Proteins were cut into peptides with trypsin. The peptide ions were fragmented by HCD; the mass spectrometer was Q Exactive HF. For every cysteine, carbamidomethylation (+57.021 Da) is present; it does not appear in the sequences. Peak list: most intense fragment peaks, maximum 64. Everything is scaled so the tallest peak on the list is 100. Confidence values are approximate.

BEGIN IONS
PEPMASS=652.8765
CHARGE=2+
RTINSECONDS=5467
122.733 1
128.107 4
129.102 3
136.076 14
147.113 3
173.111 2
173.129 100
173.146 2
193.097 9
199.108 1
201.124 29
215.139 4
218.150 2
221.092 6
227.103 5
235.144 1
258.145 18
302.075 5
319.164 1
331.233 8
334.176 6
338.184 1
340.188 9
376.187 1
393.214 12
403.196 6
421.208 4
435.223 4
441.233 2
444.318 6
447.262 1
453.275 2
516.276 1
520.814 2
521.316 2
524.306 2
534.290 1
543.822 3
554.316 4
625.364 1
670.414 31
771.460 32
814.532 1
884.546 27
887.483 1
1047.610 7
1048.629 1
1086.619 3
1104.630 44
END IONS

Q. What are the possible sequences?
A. SIGYLTPEILAK
Assignment confidence: near certain
Alternative assignments: nothing close

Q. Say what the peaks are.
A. y1-H2O = 129.10; immonium Y = 136.08; y1 = 147.11; a2 = 173.13; internal-GY-CO = 193.10; internal-TP = 199.11; b2 = 201.12; internal-LT = 215.14; y2 = 218.15; internal-GY = 221.09; internal-PE = 227.10; b3 = 258.15; y3 = 331.23; internal-IGY = 334.18; internal-PEI = 340.19; a4 = 393.21; b4-H2O = 403.20; b4 = 421.21; internal-GYLT = 435.22; internal-LTPE = 441.23; y4 = 444.32; internal-IGYL = 447.26; y9++ = 524.31; b5 = 534.29; y6 = 670.41; y7 = 771.46; y8 = 884.55; y9 = 1047.61; y10-H2O = 1086.62; y10 = 1104.63

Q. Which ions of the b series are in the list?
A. b2, b3, b4 and b5.